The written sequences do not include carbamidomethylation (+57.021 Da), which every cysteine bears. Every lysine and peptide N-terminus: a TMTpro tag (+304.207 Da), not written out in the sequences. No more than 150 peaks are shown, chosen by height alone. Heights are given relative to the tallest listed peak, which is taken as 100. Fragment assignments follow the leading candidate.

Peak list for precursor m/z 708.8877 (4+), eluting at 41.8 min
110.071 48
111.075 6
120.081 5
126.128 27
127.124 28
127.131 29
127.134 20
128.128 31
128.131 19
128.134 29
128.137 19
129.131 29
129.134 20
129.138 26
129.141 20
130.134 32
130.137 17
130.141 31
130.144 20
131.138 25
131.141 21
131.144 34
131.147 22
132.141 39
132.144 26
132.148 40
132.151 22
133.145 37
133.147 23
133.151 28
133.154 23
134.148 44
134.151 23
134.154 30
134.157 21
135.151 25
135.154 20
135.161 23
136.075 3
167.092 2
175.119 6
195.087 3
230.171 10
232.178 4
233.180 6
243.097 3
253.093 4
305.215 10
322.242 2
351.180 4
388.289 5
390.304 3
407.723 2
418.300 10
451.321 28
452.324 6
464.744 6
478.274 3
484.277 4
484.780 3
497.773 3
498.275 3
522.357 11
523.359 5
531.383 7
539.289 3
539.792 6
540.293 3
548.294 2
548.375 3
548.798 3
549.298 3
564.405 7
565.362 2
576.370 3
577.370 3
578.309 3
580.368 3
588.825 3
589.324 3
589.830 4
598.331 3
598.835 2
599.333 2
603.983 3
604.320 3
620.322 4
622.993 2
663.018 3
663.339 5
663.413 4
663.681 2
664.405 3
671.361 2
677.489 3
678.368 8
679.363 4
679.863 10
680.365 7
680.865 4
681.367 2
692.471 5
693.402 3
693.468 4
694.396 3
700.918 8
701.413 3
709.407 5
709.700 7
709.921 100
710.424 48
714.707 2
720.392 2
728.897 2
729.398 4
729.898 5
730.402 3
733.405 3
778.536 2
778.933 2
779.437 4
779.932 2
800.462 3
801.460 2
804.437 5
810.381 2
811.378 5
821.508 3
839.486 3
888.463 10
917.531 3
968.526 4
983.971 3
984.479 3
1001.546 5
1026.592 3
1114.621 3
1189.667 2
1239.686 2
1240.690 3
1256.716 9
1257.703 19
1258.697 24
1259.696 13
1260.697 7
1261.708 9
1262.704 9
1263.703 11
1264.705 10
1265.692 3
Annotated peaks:
y1 +K: 451.321
y2 +A: 522.357
y4 +GL: 692.471
y5 +E: 821.508
y16^3: 678.368
b3 +TGI: 576.370
b4 +S: 663.413
b5 +H: 800.462
b7^2 +GH: 497.773
b8^2 +T: 548.294
b10^2 +VY: 679.363
b11^2 +V: 728.897
b16^3: 671.361
y10-H2O^2: 679.863
y11-H2O^2: 729.398
y11-NH3^2: 729.898
b6-H2O: 839.486
b8-H2O^2: 539.289
b9-H2O^2: 588.825
a3: 548.375
immonium H: 110.071
immonium F: 120.081
immonium Y: 136.075
whole tag: 305.215
tag reporter: 126.128
tag reporter: 127.124
tag reporter: 127.131
tag reporter: 127.134
tag reporter: 128.128
tag reporter: 128.131
tag reporter: 128.134
tag reporter: 128.137
tag reporter: 129.131
tag reporter: 129.134
tag reporter: 129.138
tag reporter: 129.141
tag reporter: 130.134
tag reporter: 130.137
tag reporter: 130.141
tag reporter: 130.144
tag reporter: 131.138
tag reporter: 131.141
tag reporter: 131.144
tag reporter: 131.147
tag reporter: 132.141
tag reporter: 132.144
tag reporter: 132.148
tag reporter: 132.151
tag reporter: 133.145
tag reporter: 133.147
tag reporter: 133.151
tag reporter: 133.154
tag reporter: 134.148
tag reporter: 134.151
tag reporter: 134.154
tag reporter: 134.157
tag reporter: 135.151
tag reporter: 135.154
tag reporter: 135.161
immonium H 13C: 111.075
y1 13C: 452.324
b7^2 13C: 498.275
y2 13C: 523.359
b8^2 13C: 548.798
b8^2 13C2: 549.298
b9-H2O^2 13C: 589.324
b9-H2O^2 13C2: 589.830
y10-H2O^2 13C: 680.365
y10-H2O^2 13C2: 680.865
y10-H2O^2 13C3: 681.367
y4 13C: 693.468
y11-NH3^2 13C: 730.402
b5 13C: 801.460
Match: TGISHGHTVYVVHDGFEGLAK
Certainty: 0.99
Other possibilities: none in contention
PTMs: only the fixed ones
Monoisotopic mass: 2831.5216 Da
Precursor error: +0.0 ppm
Explained intensity: 69%
Cleavages seen: 11 of 20
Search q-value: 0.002
Species: Homo sapiens
Observed mass: 2831.522 Da
Order not fixed by the main ion series: T1-I3, G6-H7, V9-Y10, V12-F16, G18-L19

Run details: Biological source: Homo sapiens. Sample conditions: material: cells. Proteolysis was carried out with trypsin. Method used for fragmentation: HCD.